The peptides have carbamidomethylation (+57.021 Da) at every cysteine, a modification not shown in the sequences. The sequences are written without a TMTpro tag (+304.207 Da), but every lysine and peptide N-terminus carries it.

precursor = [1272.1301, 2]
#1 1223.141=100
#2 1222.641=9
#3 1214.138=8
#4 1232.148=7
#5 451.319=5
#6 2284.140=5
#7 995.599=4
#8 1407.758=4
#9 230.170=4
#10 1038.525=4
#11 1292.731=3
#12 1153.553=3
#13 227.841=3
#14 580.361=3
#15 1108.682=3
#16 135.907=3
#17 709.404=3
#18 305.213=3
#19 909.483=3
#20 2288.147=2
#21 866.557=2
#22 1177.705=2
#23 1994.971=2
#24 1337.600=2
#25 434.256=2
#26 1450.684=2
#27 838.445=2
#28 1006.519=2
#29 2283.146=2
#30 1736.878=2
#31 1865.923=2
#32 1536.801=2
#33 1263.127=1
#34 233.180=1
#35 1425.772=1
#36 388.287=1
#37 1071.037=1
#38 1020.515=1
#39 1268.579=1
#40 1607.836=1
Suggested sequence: EKEIS(+79.97)DDEAEEEK
P(correct): 99%
Modifications: phosphorylation on S5
Theoretical neutral mass: 2542.2509 Da
Bond coverage: 12 of 12
Source protein: Heat shock protein HSP 90-beta (HSP90AB1, P08238)
Residues: 222-234
Residues whose order the peaks leave open: none
Ion assignments:
#1 1223.141=100 = parent-H3PO4 2+
#2 1222.641=9 = unknown
#3 1214.138=8 = unknown
#4 1232.148=7 = unknown
#5 451.319=5 = y1
#6 2284.140=5 = unknown
#7 995.599=4 = b3
#8 1407.758=4 = b7-H3PO4
#9 230.170=4 = unknown
#10 1038.525=4 = y6
#11 1292.731=3 = b6-H3PO4
#12 1153.553=3 = y7
#13 227.841=3 = unknown
#14 580.361=3 = y2
#15 1108.682=3 = b4
#16 135.907=3 = unknown
#17 709.404=3 = y3
#18 305.213=3 = tag ion
#19 909.483=3 = y5
#20 2288.147=2 = unknown
#21 866.557=2 = b2
#22 1177.705=2 = b5-H3PO4
#23 1994.971=2 = b12-H3PO4
#24 1337.600=2 = y9-H3PO4
#25 434.256=2 = b1
#26 1450.684=2 = y10-H3PO4
#27 838.445=2 = y4
#28 1006.519=2 = y12-H3PO4 2+
#29 2283.146=2 = unknown
#30 1736.878=2 = b10-H3PO4
#31 1865.923=2 = b11-H3PO4
#32 1536.801=2 = b8-H3PO4
#33 1263.127=1 = parent-H2O 2+
#34 233.180=1 = unknown
#35 1425.772=1 = unknown
#36 388.287=1 = unknown
#37 1071.037=1 = unknown
#38 1020.515=1 = y6-H2O
#39 1268.579=1 = y8
#40 1607.836=1 = b9-H3PO4

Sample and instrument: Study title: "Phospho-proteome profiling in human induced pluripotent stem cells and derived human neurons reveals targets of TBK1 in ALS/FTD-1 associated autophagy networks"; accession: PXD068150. The sample under study is from Homo sapiens. The sample: method: TMTpro 18-plex, Orbitrap HCD MS2. Proteolysis: trypsin. Note that fragmentation was by HCD.